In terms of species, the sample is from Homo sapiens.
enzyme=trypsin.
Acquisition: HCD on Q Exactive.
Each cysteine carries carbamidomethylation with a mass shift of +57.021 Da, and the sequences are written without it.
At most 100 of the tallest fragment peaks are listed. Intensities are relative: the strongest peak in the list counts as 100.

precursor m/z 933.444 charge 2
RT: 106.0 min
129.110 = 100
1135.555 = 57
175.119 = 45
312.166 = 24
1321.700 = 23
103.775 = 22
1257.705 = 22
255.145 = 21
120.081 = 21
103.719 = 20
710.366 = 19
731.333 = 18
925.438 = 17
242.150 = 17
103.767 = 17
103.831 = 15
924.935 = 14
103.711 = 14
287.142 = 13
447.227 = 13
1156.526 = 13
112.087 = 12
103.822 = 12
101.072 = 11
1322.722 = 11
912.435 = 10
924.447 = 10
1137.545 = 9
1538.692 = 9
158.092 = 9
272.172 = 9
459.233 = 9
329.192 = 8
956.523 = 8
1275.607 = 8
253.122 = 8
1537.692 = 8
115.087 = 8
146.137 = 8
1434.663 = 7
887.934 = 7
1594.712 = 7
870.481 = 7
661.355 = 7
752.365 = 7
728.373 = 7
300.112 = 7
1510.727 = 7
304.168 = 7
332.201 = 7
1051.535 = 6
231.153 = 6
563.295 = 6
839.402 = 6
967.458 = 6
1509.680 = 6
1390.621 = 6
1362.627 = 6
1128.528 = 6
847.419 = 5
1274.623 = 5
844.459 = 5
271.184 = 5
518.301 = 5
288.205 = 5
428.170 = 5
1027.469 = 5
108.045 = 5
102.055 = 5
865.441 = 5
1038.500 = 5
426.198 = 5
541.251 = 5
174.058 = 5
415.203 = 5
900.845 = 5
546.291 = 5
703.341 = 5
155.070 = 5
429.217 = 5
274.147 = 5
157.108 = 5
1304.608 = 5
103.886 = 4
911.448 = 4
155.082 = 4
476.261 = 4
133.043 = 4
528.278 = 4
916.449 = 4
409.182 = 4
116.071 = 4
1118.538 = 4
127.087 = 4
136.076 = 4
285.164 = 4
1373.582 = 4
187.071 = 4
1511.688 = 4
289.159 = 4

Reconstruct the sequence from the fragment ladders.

The precursor ion (m/z 933.444, charge 2+) has a neutral mass of 1864.873 Da.

y series from the C-terminal end, starting value H2O + H+ (19.018):
y1 175.119: +156.101 = R
y2 272.172: +97.053 = P
y3 329.192: +57.020 = G
y4 476.261: +147.069 = F
y5 563.295: +87.034 = S
y6 710.366: +147.071 = F
y7 839.402: +129.036 = E
y8 967.458: +128.056 = Q
y9 1038.500: +71.042 = A
y10 1135.555: +97.055 = P
Difference between MH+ and the last y ion: 730.33 = residues left unassigned

Beginning at a proton (1.007), read the b ions from the N-terminus:
b1 174.058: +173.051 = M with the terminal +42.01
b2 287.142: +113.084 = L/I
b3 415.203: +128.061 = Q
b5 731.333: +316.130 = a gap consistent with C(+57.02) + R
b(n) 1027.469: +296.136 = residues left unassigned
b(n) 1156.526: +129.057 = E
b(n) 1390.621: +234.095 = a gap consistent with A + Y, or F + S, or H + P
b(n) 1537.692: +147.071 = F
b(n) 1594.712: +57.020 = G
From the final b ion to the full peptide (MH+, water subtracted): 253.16 = a gap consistent with P + R

These steps get as far as (+42.01)-MLQ{316.130}PAQEFSFGPR, leaving the gaps open. L is written for L/I.

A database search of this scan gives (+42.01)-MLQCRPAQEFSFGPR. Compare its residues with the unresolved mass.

316.130 Da is C(+57.02)R, whose residues add up to 316.132.
The whole peptide comes to 1864.871 Da, against 1864.873 measured.

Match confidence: 0.99
Labelled peaks: 101.07 -> imm Q, 102.06 -> imm E, 112.09 -> imm R-NH3, 120.08 -> imm F, 133.04 -> imm C(cam), 157.11 -> y1-H2O, 158.09 -> y1-NH3, 174.06 -> b1, 175.12 -> y1, 255.15 -> y2-NH3, 272.17 -> y2, 287.14 -> b2, 312.17 -> y3-NH3, 329.19 -> y3, 415.20 -> b3, 426.20 -> internal-PAQE, 459.23 -> y4-NH3, 476.26 -> y4, 563.30 -> y5, 703.34 -> a5, 710.37 -> y6, 731.33 -> b5, 839.40 -> y7, 924.45 -> precursor-H2O²⁺, 924.94 -> precursor-NH3²⁺, 925.44 -> precursor-NH3²⁺ 13C, 967.46 -> y8, 1027.47 -> b8, 1038.50 -> y9, 1118.54 -> y10-NH3, 1128.53 -> a9, 1135.56 -> y10, 1156.53 -> b9, 1274.62 -> y11-NH3, 1362.63 -> a11, 1373.58 -> b11-NH3, 1390.62 -> b11, 1434.66 -> y12-NH3, 1537.69 -> b12, 1538.69 -> b12 13C, 1594.71 -> b13